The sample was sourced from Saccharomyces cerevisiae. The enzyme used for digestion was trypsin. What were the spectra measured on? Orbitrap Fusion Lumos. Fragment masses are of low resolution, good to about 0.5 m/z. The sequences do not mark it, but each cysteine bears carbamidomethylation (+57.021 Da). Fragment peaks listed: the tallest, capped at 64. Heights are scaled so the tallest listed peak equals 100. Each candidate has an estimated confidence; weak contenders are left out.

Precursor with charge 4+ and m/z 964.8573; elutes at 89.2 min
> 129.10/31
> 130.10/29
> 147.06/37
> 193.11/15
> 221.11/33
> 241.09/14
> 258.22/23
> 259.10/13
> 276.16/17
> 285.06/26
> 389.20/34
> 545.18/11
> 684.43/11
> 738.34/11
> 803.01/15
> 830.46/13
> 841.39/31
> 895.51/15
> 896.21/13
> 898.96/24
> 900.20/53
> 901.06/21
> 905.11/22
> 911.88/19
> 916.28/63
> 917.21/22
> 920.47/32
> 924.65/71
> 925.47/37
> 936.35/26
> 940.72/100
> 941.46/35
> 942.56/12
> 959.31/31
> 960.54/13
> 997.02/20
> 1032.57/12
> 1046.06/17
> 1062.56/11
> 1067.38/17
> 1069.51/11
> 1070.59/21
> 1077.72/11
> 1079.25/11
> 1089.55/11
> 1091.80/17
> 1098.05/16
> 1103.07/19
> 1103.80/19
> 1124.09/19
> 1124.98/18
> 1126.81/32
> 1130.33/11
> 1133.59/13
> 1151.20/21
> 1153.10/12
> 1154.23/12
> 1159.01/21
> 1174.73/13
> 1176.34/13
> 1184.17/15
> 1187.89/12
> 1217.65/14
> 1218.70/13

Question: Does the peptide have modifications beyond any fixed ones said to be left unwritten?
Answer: Yes. To report: oxidation on M2, phosphorylation on S3 and phosphorylation on S9.

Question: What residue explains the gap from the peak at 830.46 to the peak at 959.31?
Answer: The gap is 128.85, which matches glutamate (E), residue mass 129.04.

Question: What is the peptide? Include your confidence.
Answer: HM(ox)S(ph)GDEDES(ph)GDDREEEEEEEEEEEGRLDLEK, probability 99%

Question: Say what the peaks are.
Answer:
y1-H2O 129.10
y1 147.06
y2 276.16
b2 285.06
y3 389.20
y12 2+ 738.34
y13 2+ or y19 3+ 803.01
y7 830.46
y20 3+ 841.39
precursor-H3PO4 4+ 940.72
y8 959.31
b17 2+ 1062.56
y9-H2O 1070.59
b18-H3PO4 2+ 1077.72
b18 2+ 1126.81
y10 1217.65
y10 isotope 1218.70

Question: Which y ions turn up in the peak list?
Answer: y1, y2, y3, y7, y8, y10, y12 and y20.